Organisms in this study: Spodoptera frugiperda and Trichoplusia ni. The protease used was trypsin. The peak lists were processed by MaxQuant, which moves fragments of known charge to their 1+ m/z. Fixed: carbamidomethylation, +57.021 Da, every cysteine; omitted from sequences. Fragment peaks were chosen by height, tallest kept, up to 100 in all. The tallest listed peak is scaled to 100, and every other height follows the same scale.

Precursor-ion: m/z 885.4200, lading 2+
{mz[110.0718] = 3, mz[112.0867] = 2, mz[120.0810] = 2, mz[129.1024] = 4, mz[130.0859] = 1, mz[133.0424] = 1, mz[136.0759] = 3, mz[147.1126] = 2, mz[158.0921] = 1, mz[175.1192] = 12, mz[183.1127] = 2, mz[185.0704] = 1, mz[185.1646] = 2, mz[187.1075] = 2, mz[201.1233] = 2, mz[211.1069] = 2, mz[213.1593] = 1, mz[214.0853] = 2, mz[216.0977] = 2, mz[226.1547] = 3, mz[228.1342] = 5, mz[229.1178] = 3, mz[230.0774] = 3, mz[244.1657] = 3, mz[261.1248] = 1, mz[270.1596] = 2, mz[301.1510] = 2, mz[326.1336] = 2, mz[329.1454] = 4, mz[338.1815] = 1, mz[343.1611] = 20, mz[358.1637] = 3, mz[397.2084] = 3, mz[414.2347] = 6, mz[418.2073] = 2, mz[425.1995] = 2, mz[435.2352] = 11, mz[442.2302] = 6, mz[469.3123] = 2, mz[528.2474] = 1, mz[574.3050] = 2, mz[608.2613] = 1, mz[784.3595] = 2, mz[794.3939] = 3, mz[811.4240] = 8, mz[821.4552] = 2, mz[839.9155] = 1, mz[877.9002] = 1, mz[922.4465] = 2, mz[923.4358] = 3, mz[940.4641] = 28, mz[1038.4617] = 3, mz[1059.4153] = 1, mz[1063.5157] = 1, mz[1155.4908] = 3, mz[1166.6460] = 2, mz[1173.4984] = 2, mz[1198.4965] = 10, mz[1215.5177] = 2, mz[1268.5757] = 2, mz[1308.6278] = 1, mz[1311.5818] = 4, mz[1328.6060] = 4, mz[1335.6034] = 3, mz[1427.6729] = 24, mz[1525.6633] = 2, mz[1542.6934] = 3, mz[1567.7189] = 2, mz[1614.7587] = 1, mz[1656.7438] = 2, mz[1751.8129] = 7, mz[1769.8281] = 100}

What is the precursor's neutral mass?
1768.825 Da, the result of (m/z minus 1.00728) times 2.

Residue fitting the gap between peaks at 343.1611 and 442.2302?
Gap of 99.0691 observed, consistent with residue mass 99.0684 for valine (V).

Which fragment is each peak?
112.0867: immonium R-17; 133.0424: immonium C(cam); 136.0759: immonium Y; 158.0921: y1-17; 175.1192: y1; 185.1646: internal VI-28; 211.1069: b2-17; 213.1593: internal VI; 228.1342: b2; 230.0774: internal ND; 261.1248: internal PY; 326.1336: b3-17; 329.1454: internal NDV; 338.1815: y2; 343.1611: b3; 414.2347: a4; 418.2073: y3-17; 425.1995: b4-17; 435.2352: y3; 442.2302: b4; 528.2474: y8^2; 574.3050: y4-17; 608.2613: y9^2; 794.3939: y6-17; 811.4240: y6; 922.4465: y7-18; 923.4358: y7-17; 940.4641: y7; 1038.4617: y8-17; 1198.4965: y9-17; 1215.5177: y9; 1311.5818: y10-17; 1328.6060: y10; 1335.6034: b11; 1427.6729: y11; 1525.6633: y12-17; 1542.6934: y12; 1656.7438: y13; 1769.8281: parent

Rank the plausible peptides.
LNDVICDEGYRPYR
Probability: 99%
Other possibilities: n/a